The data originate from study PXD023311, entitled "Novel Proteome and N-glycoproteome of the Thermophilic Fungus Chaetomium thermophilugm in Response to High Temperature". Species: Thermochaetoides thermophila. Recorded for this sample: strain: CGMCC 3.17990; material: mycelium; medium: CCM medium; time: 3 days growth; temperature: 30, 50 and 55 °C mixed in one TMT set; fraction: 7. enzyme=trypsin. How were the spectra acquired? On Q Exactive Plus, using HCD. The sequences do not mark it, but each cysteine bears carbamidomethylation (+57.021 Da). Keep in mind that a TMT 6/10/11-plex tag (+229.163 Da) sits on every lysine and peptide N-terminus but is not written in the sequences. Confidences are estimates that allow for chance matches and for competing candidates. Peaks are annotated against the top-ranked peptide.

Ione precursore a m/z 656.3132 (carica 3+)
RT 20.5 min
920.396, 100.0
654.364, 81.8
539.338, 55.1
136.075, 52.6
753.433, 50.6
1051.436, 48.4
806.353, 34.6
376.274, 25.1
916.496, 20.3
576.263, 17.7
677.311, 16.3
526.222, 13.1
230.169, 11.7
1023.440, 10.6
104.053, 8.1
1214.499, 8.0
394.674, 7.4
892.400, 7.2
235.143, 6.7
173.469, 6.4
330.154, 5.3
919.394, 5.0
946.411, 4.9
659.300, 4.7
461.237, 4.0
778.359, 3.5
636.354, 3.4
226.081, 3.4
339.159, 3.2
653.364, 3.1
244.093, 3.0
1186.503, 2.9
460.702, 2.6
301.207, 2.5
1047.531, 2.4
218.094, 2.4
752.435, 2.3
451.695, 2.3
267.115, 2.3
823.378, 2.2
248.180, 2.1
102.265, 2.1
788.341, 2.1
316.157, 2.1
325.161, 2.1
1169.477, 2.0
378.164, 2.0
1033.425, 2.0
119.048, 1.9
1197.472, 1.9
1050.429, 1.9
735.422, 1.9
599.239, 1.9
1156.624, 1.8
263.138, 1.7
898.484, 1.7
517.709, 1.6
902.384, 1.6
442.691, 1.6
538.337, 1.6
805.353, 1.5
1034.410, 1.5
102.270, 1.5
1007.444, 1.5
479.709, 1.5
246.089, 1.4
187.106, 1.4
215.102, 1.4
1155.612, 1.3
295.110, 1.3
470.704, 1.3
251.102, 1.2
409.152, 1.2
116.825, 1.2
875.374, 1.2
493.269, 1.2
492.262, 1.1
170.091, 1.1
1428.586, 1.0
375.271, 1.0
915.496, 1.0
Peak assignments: 376.274 [y1], 539.338 [y2], 654.364 [y3], 753.433 [y4], 916.496 [y5], 1047.531 [y6], 301.207 [b1], 461.237 [b2], 576.263 [b3], 677.311 [b4], 806.353 [b5], 920.396 [b6], 1051.436 [b7], 1214.499 [b8], 1428.586 [b10], 636.354 [y3-H2O], 735.422 [y4-H2O], 898.484 [y5-H2O], 659.300 [b4-H2O], 788.341 [b5-H2O], 902.384 [b6-H2O], 1033.425 [b7-H2O], 1034.410 [b7-NH3], 1197.472 [b8-NH3], 778.359 [a5], 892.400 [a6], 1023.440 [a7], 1186.503 [a8], 187.106 [int(VD-CO)], 215.102 [int(VD)], 218.094 [int(NM-CO)], 226.081 [int(EN-H2O)], 235.143 [int(YV-CO)], 244.093 [int(EN)], 246.089 [int(NM)], 263.138 [int(YV)], 267.115 [int(MY-CO)], 295.110 [int(MY)], 378.164 [int(YVD)], 409.152 [int(NMY)], 104.053 [immonium M], 136.075 [immonium Y], 230.169 [cleaved tag]
Candidate: ACDTENMYVDYK (99%)
Modifications: only the fixed ones; Formula: C79[13C]8H133N17[15N]2O28S2; Matched intensity: 86%; Cleavages seen: 11 of 11; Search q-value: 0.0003; Source protein: Pyruvate kinase (CTHT_0017880, G0S2N6); Residues: 133-144; Species: Chaetomium thermophilum; Precursor neutral mass: 1965.918 Da; Residues the ladder does not order: none